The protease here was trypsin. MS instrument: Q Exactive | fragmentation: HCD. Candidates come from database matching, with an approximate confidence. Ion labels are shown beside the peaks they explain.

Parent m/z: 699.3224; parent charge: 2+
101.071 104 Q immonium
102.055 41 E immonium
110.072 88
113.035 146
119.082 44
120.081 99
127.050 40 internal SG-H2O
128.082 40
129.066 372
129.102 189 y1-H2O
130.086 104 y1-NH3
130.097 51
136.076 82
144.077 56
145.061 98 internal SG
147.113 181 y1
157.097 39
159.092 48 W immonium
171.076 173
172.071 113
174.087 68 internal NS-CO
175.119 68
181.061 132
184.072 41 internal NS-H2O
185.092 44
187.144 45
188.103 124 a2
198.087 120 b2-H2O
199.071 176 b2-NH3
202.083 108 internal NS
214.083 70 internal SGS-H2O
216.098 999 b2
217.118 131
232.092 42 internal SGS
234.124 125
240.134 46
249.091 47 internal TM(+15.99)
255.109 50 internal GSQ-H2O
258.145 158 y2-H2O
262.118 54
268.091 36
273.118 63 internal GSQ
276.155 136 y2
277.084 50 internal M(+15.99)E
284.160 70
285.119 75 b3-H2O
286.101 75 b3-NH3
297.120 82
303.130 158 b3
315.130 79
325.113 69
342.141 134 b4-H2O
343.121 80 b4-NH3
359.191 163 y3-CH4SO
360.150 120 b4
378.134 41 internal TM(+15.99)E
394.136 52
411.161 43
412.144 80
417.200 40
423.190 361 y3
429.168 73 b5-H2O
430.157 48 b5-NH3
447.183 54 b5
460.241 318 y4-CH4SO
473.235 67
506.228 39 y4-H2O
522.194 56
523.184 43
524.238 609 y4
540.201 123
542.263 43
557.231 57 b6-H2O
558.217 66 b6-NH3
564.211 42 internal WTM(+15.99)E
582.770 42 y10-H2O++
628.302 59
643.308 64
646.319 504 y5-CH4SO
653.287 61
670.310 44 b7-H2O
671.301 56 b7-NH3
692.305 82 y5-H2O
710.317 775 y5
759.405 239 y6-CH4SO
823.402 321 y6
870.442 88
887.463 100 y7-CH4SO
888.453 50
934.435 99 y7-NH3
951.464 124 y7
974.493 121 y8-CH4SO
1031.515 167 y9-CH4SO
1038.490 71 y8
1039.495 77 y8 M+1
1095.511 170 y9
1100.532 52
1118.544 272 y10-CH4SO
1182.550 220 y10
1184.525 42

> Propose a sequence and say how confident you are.
TNSGSQIWTM(+15.99)EK (confident, 99%)

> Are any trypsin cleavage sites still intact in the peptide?
No missed sites.

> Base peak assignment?
The peak at m/z 216.098 is assigned to b2, which represents the first 2 residues (TN), charge 1+.